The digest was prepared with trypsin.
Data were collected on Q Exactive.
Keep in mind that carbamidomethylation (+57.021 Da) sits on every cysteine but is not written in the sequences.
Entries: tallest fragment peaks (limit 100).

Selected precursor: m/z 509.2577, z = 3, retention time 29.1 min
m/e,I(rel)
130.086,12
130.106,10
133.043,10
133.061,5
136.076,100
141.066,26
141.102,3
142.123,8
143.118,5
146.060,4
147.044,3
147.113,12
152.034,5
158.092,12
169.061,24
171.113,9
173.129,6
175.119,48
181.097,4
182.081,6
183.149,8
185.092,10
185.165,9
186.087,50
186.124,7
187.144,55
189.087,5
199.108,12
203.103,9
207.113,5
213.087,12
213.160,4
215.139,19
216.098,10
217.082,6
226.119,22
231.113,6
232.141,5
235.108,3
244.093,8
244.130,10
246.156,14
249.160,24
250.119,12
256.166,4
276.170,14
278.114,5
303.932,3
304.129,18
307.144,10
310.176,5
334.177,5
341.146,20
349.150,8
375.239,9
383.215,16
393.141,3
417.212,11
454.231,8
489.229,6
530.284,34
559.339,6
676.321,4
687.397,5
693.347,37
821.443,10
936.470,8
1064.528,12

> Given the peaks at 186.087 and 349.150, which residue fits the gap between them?
Peak-to-peak difference 163.063; matches tyrosine (Y), residue mass 163.063.

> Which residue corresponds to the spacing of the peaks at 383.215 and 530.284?
Delta = 147.069; match: phenylalanine (F) (residue mass 147.068).

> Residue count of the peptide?
Number of residues: 13.

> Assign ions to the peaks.
ion	m/z
y1 +R	175.119
y2 +A	246.156
y3 +H	383.215
y4 +F	530.284
y5 +Y	693.347
y6 +K	821.443
y7 +D	936.470
y9 +GA	1064.528
b2 +AN	186.087
b3 +Y	349.150
b8^2	417.212
b12^2	676.321
b2-17	169.061
a2	158.092
internal IG-28	143.118
internal IG	171.113
internal GAD	244.093
internal DK	244.130
internal NY-28	250.119
internal NY	278.114
internal YIG	334.177
immonium Y	136.076

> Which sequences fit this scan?
ANYIGADKYFHAR (prob. 99%)

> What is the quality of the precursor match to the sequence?
m/z calculated: 509.2564. Resulting error: +2.6 ppm.

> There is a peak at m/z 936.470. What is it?
m/z 936.470 is assigned as y7, that is, the last 7 residues (DKYFHAR), charge 1+.

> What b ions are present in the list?
b2, b3, b8 and b12.